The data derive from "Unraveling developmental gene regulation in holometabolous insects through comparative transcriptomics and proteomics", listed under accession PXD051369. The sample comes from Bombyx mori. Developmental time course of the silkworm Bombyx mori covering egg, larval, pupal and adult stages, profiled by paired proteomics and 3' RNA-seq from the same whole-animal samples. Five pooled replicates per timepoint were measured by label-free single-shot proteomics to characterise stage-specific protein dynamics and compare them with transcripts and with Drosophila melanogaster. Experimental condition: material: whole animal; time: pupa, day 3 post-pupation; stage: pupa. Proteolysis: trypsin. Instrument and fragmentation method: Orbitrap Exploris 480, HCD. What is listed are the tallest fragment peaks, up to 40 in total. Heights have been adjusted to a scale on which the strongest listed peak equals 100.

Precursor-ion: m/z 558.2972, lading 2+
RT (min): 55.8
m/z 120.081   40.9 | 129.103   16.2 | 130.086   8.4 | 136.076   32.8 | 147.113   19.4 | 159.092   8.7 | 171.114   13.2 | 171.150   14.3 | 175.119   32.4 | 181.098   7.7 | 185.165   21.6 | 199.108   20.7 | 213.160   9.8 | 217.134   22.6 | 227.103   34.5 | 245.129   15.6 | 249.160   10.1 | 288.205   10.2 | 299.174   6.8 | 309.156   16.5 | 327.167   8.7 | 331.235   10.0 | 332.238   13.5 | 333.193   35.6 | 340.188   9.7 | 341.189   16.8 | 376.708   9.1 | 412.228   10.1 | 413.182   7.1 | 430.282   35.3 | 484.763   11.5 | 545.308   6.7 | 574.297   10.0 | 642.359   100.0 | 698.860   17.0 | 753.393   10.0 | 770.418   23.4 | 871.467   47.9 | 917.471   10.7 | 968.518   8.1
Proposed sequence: FPTQPDGVVR
Assignment confidence: confident, 99%
Precursor error: +2.5 ppm
Intensity explained: 56%
Stretches of unproven order: G7-V9
Ion assignments:
120.081: imm. F
171.114: PT-CO internal
175.119: y1
181.098: PT-H2O internal
199.108: PT internal
217.134: a2
245.129: b2
309.156: PTQ-H2O internal
327.167: PTQ internal
376.708: y7-H2O^2
430.282: y4
484.763: y9^2
545.308: y5
642.359: y6
753.393: y7-NH3
770.418: y7
871.467: y8
968.518: y9